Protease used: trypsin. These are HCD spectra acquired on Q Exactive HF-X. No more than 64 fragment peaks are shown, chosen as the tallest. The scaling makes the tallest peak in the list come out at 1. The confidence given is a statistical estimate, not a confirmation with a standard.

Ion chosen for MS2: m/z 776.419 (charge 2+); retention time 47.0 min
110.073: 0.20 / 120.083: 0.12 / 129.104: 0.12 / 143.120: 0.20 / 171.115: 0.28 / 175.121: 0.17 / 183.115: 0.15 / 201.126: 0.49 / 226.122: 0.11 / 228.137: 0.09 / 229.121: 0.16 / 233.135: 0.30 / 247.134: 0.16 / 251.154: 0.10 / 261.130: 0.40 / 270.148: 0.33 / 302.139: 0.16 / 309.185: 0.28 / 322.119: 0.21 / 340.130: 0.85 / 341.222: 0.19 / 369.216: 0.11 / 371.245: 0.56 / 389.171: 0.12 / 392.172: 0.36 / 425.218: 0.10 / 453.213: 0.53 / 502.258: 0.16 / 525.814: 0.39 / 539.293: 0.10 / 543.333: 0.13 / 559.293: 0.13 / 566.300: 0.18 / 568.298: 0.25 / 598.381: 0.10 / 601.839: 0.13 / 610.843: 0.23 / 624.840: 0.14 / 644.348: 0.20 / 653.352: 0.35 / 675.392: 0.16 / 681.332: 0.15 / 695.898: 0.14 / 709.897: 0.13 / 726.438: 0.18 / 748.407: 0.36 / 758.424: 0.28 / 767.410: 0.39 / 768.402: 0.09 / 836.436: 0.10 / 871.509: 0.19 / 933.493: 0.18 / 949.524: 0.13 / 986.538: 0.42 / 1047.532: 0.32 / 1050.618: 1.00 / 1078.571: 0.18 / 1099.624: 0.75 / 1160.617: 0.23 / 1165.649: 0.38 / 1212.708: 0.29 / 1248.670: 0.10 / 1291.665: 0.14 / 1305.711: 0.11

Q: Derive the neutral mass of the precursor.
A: 1550.823 Da. Working: subtract the proton mass 1.00728 from the m/z, then multiply by 2.

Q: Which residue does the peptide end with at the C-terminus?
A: D, aspartate.

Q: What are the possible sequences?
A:
1. EVNKIDHLEGLGLD, 90%

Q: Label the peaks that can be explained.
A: 110.073 [imm H]; 201.126 [a2]; 229.121 [b2]; 247.134 [y2]; 559.293 [b10-H2O²⁺]; 568.298 [b10²⁺]; 624.840 [b11²⁺]; 644.348 [b12-H2O²⁺]; 653.352 [b12²⁺]; 709.897 [b13²⁺]; 767.410 [precursor-H2O²⁺]; 836.436 [b7]; 949.524 [b8]; 1078.571 [b9]; 1248.670 [b11]
Apparently also in the isolation window: DSHIIDITNPALSR (2+), giving 175.121 [y1]; 340.130 [b3]; 453.213 [b4]; 543.333 [y5]; 566.300 [b5]; 681.332 [b6]; 758.424 [y7]; 871.509 [y8]; 986.538 [y9]; 1099.624 [y10]; 1212.708 [y11]